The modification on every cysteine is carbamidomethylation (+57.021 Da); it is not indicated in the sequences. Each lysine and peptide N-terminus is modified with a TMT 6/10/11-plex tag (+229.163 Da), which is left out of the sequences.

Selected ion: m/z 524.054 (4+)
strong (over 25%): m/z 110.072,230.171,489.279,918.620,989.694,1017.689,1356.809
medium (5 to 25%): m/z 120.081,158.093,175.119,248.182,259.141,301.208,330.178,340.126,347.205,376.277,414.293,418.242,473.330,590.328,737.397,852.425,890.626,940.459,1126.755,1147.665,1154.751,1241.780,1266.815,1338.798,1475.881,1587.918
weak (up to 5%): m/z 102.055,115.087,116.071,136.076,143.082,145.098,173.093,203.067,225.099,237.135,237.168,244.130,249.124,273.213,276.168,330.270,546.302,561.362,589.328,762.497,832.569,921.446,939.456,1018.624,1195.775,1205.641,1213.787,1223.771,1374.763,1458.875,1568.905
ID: AIFKVHSDFTAAATR - secure
Explained intensity: 87%
Protein: Clustered mitochondria protein homolog (CLUH, O75153)
Organism: Homo sapiens
Interpreted peaks: 1017.69 -> b5 | 918.62 -> b4 | 110.07 -> imm(H) | 1356.81 -> b8 | 989.69 -> a5 | 230.17 -> whole tag | 489.28 -> y5 | 120.08 -> imm(F) | 418.24 -> y4 | 590.33 -> y6 | 175.12 -> y1 | 1338.80 -> b8-H2O | 1154.75 -> b6 | 890.63 -> a4 | 1126.76 -> a6 | 414.29 -> b2 | 737.40 -> y7 | 1241.78 -> b7 | 347.21 -> y3 | 259.14 -> y2-NH3 | 301.21 -> b1 | 852.43 -> y8 | 158.09 -> y1-NH3 | 340.13 -> internal-HSD | 330.18 -> y3-NH3 | 939.46 -> y9 | 173.09 -> internal-TA | 225.10 -> internal-HS | 244.13 -> internal-TAA | 561.36 -> b3 | 276.17 -> y2 | 145.10 -> internal-TA-CO | 143.08 -> internal-AA | 1213.79 -> a7 | 115.09 -> internal-AA-CO | 921.45 -> y9-H2O | 203.07 -> internal-SD | 273.21 -> a1 | 1223.77 -> b7-H2O | 249.12 -> internal-FT | 237.14 -> internal-VH

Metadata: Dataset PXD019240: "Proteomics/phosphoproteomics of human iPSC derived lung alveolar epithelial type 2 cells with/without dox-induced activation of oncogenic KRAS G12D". This one is from Homo sapiens. The sample: strain: iPSC line with NKX2-1 GFP and SFTPC tdTomato reporters; material: iPSC-derived alveolar epithelial type 2 cells; genotype: doxycycline-inducible KRAS G12D in AAVS1; extract: whole proteome; tmt mix: doxycycline vs vehicle. Digested with trypsin. Which instrument? Q Exactive HF-X. Fragments with a clear isotope pattern were recalculated as singly charged ions.